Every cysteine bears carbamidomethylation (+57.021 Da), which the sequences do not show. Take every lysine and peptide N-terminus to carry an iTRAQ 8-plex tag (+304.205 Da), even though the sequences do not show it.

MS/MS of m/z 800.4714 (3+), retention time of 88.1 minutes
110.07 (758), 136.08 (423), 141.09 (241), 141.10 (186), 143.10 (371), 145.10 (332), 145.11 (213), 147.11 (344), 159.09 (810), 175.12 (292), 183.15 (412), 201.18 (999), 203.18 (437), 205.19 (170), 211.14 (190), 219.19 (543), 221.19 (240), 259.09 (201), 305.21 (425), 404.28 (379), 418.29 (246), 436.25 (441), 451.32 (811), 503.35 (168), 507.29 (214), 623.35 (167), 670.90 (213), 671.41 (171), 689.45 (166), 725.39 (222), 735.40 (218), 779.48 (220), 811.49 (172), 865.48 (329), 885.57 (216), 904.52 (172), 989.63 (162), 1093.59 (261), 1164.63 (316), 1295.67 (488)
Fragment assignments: no assignments
Putative IDs: unknown
Measured neutral mass: 2398.392 Da

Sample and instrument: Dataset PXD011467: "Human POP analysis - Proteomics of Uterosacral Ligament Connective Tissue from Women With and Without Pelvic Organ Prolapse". The sample was prepared from Homo sapiens. Conditions of this sample: material: uterosacral ligament connective tissue. The protein sample was treated with trypsin for digestion. The instrument was Q Exactive.